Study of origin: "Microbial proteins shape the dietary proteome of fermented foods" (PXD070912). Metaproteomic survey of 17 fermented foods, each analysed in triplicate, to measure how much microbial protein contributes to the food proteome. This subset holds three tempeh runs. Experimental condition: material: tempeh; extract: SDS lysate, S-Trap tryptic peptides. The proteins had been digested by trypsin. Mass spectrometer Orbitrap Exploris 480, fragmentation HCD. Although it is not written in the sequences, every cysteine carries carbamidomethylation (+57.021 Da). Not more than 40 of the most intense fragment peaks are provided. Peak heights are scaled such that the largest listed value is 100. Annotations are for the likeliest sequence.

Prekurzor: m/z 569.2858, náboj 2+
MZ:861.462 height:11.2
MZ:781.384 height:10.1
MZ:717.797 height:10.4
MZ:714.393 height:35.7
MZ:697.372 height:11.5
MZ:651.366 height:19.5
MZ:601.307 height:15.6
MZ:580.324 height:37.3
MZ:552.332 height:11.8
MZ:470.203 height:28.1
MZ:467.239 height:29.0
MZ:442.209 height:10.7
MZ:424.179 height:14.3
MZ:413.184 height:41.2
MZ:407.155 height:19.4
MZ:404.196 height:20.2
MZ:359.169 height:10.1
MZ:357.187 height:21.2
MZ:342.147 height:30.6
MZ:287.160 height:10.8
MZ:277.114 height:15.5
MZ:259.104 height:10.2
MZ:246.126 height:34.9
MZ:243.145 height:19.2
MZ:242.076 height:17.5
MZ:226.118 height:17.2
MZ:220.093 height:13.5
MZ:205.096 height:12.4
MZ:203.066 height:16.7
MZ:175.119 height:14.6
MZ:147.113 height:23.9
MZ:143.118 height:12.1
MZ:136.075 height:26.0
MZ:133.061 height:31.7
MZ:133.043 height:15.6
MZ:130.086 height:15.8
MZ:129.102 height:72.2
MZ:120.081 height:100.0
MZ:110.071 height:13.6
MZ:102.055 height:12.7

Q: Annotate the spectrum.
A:
- 133.061: y1
- 220.093: y2
- 277.114: y3
- 424.179: y4
- 781.384: y7
- 243.145: b2
- 357.187: b3
- 601.307: b5
- 714.393: b6
- 861.462: b7
- 203.066: y2-NH3
- 259.104: y3-H2O
- 407.155: y4-NH3
- 226.118: b2-NH3
- 697.372: b6-NH3
- 205.096: int. FG
- 359.169: int. NPF
- 120.081: imm(F)

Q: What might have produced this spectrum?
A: NKNPFLFGSN
Chance of being right: 0.99

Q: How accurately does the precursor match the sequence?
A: The theoretical m/z is 569.2880, which gives an error of -3.9 ppm.

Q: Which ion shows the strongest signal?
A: Ion imm(F) is the peak at m/z 120.081: the immonium ion of phenylalanine.

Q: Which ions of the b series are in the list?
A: b2, b3, b5, b6 and b7.

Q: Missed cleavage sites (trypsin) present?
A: Total missed: 1 (after K2).